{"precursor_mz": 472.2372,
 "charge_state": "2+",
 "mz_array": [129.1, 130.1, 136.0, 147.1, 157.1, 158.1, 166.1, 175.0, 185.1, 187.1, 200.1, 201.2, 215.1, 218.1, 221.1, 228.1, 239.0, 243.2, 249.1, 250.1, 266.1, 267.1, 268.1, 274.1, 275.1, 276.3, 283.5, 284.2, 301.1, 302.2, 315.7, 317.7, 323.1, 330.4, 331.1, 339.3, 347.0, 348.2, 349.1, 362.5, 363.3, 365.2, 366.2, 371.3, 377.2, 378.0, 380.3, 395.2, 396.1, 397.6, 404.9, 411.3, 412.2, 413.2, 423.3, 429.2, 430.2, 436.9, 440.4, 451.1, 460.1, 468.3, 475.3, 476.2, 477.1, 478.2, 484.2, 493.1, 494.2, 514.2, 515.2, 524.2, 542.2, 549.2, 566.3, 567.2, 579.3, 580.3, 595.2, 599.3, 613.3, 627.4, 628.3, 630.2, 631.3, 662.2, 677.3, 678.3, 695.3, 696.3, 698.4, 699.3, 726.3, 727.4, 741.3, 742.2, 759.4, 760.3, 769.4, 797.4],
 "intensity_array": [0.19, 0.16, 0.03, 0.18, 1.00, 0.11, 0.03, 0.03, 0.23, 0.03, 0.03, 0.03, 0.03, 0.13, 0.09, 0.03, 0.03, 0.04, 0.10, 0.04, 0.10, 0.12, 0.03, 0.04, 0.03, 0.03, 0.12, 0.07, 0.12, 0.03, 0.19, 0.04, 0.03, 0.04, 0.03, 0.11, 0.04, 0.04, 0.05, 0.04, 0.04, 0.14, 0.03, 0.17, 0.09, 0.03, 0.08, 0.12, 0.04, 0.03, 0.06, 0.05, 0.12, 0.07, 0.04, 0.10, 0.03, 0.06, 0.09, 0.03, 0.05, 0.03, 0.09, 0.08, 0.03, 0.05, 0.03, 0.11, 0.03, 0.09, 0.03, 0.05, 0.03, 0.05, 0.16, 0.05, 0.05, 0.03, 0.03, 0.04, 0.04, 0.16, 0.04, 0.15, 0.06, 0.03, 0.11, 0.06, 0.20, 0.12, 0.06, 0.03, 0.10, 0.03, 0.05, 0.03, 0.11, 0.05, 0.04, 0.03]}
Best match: VS(ph)QALFAK [high]
Elemental formula: C40H67N10O14P; Bonds covered: 5 of 7; Neutral mass: 942.460 Da
Fragment assignments:
129.1  y1-H2O
147.1  y1
365.2  y3
218.1  y2
267.1  b2
395.2  b3
339.3  y6 2+
677.3  y6
726.3  b6
249.1  b2-H2O
377.2  b3-H2O
678.3  y6 M+1
579.3  b5
396.1  b3 M+1
797.4  b7
366.2  y3 M+1
239.0  a2
200.1  y2-H2O
727.4  b6 M+1

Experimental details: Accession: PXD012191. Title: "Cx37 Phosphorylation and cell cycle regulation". Source species: Mus musculus. Sample details: strain: iRin37-WT (rat insulinoma cell line); material: cells, immunoprecipitated Cx37 gel band; genotype: doxycycline-inducible wild type Cx37; time: 24 h doxycycline induction; extract: Cx37 immunoprecipitation, in-gel trypsin digest. These spectra were measured on Orbitrap Fusion Lumos. The fragment scans are low resolution (about ±0.5 m/z).